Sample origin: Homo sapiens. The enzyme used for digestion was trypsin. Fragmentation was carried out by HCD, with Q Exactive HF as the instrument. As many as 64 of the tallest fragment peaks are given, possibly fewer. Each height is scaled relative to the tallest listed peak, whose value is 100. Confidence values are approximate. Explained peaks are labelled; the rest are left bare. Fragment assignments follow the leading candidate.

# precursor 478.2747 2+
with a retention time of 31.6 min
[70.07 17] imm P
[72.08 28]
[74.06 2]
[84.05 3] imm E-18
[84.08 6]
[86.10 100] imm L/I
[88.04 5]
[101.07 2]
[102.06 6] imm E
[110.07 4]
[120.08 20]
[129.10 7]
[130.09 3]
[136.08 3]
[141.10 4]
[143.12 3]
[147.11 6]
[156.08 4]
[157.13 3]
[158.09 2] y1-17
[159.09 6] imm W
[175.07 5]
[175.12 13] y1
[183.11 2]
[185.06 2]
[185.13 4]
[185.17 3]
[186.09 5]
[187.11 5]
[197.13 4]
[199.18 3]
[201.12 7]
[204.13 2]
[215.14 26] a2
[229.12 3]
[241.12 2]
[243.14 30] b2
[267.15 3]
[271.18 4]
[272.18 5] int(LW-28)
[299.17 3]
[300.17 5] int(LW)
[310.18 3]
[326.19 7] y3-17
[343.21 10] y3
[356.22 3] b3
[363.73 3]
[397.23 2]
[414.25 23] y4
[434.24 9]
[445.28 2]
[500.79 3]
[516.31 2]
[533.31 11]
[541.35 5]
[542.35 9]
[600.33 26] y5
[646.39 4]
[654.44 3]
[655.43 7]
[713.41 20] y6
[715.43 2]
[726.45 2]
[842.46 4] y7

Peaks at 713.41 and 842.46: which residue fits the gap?
The step is 129.05; glutamate (E) has residue mass 129.04 and matches it.

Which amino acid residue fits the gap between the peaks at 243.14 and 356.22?
The gap equals 113.08 and corresponds to leucine or isoleucine (L/I), which has a residue mass of 113.08.

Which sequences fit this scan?
* LELWAPAR (confidence 0.99)

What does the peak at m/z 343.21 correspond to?
The m/z 343.21 peak is y3, meaning the last 3 residues (PAR), charge 1+.

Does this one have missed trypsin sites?
Zero missed sites.